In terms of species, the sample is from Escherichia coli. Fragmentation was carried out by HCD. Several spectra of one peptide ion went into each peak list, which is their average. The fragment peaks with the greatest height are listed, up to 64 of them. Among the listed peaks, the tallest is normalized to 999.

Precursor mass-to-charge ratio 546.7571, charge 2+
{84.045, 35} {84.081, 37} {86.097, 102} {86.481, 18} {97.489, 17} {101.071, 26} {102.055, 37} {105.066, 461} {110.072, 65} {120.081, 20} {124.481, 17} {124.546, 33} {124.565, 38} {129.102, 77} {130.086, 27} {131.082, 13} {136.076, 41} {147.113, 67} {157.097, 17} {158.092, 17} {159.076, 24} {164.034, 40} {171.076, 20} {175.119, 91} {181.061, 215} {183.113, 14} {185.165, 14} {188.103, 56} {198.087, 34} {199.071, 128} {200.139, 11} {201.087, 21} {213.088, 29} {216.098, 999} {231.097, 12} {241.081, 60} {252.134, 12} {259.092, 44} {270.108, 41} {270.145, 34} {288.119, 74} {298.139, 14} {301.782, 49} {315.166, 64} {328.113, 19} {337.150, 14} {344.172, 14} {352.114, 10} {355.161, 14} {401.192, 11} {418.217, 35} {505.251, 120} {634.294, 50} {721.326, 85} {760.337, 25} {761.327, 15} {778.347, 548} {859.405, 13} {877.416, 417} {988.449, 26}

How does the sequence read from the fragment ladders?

Precursor m/z = 546.7571, charge = 2+, neutral mass = 1091.500 Da.

In the y series, reading runs from the C-terminus and begins at water plus a proton (19.018):
y1 175.119: +156.101 = R
y3 418.217: +243.098 = a gap that could be D + Q, or E + N, or G + W
y4 505.251: +87.034 = S
y5 634.294: +129.043 = E
y6 721.326: +87.032 = S
y7 778.347: +57.021 = G
y8 877.416: +99.069 = V
The gap from the last y ion to the whole peptide (MH+) is 215.09, which corresponds to a gap that could be N + T, or Q + S

b ions, from the N-terminus, starting at a proton (1.007):
b2 216.098: +215.091 = a gap that could be N + T, or Q + S
b3 315.166: +99.068 = V

These steps get as far as <215.091>VGSES<243.098>R, leaving the gaps open.

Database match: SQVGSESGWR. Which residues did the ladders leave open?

215.091 Da is SQ, whose residues add up to 215.091.
243.098 Da is GW, whose residues add up to 243.101.
Calculated mass 1091.500 Da; observed 1091.500 Da.

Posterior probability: 0.99
Interpreted peaks: b2 216.098 | y7 778.347 | y8 877.416 | b2-NH3 199.071 | y4 505.251 | y1 175.119 | y6 721.326 | internal-VG-CO 129.102 | b3 315.166 | a2 188.103 | y5 634.294 | Imm-E 102.055 | Imm-E-H2O 84.045 | y3 418.217 | b2-H2O 198.087 | y9-NH3 988.449 | Imm-Q 101.071 | y7-H2O 760.337 | internal-VG 157.097 | y1-NH3 158.092 | y7-NH3 761.327 | b4-NH3 355.161 | b3-NH3 298.139 | y2-NH3 344.172 | y8-H2O 859.405 | y3-NH3 401.192